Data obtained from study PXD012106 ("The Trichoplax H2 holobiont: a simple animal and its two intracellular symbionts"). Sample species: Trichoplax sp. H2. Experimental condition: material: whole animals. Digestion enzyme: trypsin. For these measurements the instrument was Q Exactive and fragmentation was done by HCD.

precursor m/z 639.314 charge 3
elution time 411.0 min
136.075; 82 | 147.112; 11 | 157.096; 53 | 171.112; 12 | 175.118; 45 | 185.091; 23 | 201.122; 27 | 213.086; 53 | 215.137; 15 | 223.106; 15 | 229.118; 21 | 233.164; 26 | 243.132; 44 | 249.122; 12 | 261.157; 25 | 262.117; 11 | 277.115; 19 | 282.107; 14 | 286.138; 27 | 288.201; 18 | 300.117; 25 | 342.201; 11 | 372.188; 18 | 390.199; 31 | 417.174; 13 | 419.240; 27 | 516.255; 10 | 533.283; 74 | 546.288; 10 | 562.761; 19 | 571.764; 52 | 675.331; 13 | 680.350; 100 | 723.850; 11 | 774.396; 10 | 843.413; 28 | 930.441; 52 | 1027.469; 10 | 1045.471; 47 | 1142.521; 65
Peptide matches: {"GVEFLEVPDSYFNMLR": "confident"}
Formula: C88H130N20O26S; Calculated mass: 1914.9186 Da; Cleavages seen: 13 of 15; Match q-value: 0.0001; Residues whose order the peaks leave open: G1-V2, F4-L5
Explained peaks:
  136.075 Y immonium
  157.096 b2
  175.118 y1
  185.091 internal-PD-CO
  201.122 internal-VE-CO
  213.086 internal-PD
  215.137 internal-LE-CO
  229.118 internal-VE
  233.164 internal-FL-CO
  243.132 internal-LE
  249.122 internal-EF-CO
  261.157 internal-FL
  262.117 internal-FN
  277.115 internal-EF
  282.107 internal-PDS-H2O
  286.138 b3
  288.201 y2
  300.117 internal-PDS
  342.201 internal-LEV
  372.188 internal-EFL-H2O
  390.199 internal-EFL
  419.240 y3
  516.255 y4-NH3
  533.283 y4
  546.288 b5
  562.761 y9-H2O^2
  571.764 y9^2
  675.331 b6
  680.350 y5
  774.396 b7
  843.413 y6
  930.441 y7
  1027.469 y8-H2O
  1045.471 y8
  1142.521 y9